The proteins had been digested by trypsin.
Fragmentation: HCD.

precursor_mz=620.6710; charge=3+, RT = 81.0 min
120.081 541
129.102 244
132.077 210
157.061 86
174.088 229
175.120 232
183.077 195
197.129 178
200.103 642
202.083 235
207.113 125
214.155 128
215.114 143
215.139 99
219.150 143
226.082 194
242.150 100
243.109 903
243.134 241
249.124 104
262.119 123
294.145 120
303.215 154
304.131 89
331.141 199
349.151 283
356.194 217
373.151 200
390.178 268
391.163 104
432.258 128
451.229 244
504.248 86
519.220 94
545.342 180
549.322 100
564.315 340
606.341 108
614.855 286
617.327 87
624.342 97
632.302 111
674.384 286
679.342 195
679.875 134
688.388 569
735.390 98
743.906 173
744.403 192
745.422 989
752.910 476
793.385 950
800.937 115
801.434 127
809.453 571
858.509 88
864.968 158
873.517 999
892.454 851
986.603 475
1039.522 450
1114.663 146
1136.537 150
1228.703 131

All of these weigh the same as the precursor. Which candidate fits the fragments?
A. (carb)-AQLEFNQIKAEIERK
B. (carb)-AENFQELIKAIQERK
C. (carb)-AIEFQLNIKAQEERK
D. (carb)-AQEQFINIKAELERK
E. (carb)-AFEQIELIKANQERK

Answer: A

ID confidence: 0.99
Fragment matches: imm F at 120.081; y1-H2O at 129.102; QL-CO internal at 214.155; a2 at 215.114; LE-CO internal at 215.139; b2-NH3 at 226.082; QL internal at 242.150; b2 at 243.109; LE internal at 243.134; FN internal at 262.119; y2 at 303.215; b3 at 356.194; EFN-H2O internal at 373.151; FNQ internal at 390.178; EFN internal at 391.163; y3 at 432.258; LEFN internal at 504.248; EFNQ internal at 519.220; y4 at 545.342; y9-NH3^2+ at 549.322; y10-NH3^2+ at 606.341; y10^2+ at 614.855; b5 at 632.302; y5 at 674.384; y11-NH3^2+ at 679.875; y11^2+ at 688.388; y12-H2O^2+ at 743.906; y12-NH3^2+ at 744.403; y6 at 745.422; y12^2+ at 752.910; y13-NH3^2+ at 800.937; y13-NH3^2+ isotope at 801.434; y13^2+ at 809.453; y14-NH3^2+ at 864.968; y7 at 873.517; y8 at 986.603; y9 at 1114.663; y10 at 1228.703